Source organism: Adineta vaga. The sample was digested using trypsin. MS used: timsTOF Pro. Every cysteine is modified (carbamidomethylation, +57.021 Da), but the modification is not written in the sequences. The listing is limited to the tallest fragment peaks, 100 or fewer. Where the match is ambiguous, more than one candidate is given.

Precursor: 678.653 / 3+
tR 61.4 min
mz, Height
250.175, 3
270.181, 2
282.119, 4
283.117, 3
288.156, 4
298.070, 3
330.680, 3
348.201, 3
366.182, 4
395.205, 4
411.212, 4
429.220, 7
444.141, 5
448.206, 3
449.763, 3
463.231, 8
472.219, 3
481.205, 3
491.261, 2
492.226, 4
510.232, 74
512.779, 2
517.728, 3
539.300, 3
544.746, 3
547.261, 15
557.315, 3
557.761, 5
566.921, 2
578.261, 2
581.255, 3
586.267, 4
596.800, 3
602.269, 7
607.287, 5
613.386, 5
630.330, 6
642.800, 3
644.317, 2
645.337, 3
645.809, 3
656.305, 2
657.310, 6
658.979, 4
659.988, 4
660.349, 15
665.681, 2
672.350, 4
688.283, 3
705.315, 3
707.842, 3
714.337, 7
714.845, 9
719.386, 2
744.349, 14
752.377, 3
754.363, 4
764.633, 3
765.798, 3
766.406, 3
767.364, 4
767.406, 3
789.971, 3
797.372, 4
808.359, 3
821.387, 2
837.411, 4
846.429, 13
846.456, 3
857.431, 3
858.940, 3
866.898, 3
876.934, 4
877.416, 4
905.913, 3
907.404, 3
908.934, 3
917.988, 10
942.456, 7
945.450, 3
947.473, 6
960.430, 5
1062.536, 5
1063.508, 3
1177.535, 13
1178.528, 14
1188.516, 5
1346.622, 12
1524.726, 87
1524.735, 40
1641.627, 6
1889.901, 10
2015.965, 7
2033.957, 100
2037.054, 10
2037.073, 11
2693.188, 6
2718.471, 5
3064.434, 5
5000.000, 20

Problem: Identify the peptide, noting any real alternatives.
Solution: GSHIDPHIDDTWIWGER
Certainty: 99%

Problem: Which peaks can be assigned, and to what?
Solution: b3 (282.12) | y5^2 (330.68) | b4 (395.21) | b8^2 (429.22) | int HIDP (463.23) | int HIDD (481.21) | b5-18 (492.23) | b5 (510.23) | y4 (547.26) | int PHIDD (578.26) | b6 (607.29) | y10^2 (645.81) | y5 (660.35) | y11^2 (714.34) | y11^2 13C (714.85) | b7 (744.35) | y12-17^2 (754.36) | y6 (846.43) | b8 (857.43) | y14^2 (876.93) | y15^2 (945.45) | y7 (947.47) | y9 (1177.54) | y9 13C (1178.53) | b11 (1188.52) | y12 (1524.73) | y15 (1889.90) | prec (2033.96)

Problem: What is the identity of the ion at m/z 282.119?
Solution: m/z: 282.119 | Ion: b3 | Description: the first 3 residues (GSH), charge 1+